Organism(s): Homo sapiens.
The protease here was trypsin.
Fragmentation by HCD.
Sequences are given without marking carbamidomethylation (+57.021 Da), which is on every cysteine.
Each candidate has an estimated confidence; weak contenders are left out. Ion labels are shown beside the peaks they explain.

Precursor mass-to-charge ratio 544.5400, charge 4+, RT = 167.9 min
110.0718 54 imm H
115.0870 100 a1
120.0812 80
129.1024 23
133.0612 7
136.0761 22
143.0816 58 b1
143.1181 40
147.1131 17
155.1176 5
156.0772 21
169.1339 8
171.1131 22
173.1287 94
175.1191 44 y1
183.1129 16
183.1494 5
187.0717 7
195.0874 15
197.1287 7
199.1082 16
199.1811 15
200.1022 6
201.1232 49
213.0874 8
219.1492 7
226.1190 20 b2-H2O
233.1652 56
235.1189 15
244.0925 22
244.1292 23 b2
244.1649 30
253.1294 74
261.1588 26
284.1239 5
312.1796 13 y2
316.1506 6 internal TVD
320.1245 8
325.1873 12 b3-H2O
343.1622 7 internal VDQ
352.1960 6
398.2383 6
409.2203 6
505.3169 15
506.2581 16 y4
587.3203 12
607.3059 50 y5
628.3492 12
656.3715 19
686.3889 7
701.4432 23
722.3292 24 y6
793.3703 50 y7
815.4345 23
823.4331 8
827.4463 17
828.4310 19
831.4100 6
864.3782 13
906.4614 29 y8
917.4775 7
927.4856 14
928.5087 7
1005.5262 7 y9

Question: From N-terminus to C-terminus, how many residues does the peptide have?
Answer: The peptide has 19 residues.

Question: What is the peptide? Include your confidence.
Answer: (+43.01)-VTVDQVTDRLVIADTGHHR
Estimated confidence: 0.99

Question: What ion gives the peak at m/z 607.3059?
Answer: m/z 607.3059 represents y5, namely the last 5 residues (TGHHR), charge 1+.

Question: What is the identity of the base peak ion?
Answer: m/z 115.0870 is identified as a1, representing the first residue (V), charge 1+, minus CO.